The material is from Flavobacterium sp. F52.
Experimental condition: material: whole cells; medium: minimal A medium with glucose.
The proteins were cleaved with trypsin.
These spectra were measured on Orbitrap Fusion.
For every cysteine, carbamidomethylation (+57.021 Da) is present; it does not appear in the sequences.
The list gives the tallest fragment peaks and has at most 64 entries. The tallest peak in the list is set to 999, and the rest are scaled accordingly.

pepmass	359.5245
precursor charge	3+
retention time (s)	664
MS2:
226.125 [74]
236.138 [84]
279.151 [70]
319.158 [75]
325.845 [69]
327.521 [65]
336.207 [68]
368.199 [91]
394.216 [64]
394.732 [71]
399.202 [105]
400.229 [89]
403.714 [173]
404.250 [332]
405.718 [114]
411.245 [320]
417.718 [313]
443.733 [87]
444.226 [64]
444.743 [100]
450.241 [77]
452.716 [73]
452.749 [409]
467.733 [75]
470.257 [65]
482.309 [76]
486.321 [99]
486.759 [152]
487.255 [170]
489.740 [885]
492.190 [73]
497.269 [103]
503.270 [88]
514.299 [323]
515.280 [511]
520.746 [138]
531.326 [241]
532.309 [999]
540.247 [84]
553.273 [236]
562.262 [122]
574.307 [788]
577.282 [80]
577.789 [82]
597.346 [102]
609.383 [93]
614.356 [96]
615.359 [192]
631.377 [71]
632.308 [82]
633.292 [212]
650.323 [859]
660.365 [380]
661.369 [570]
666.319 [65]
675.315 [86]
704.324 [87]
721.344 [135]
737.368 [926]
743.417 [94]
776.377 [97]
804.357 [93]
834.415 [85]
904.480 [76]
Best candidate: NKPYYHVR - highly likely, 95%
Explained intensity: 21%; Backbone bonds with an ion: 4 of 7; Residues the ladder does not order: N1-K2, H6-R8
Ion assignments: 411.245 -> y3 | 574.307 -> y4 | 737.368 -> y5 | 834.415 -> y6 | 417.718 -> y6(2+) | 503.270 -> b4 | 666.319 -> b5 | 394.216 -> y3-17 | 279.151 -> y4-17(2+)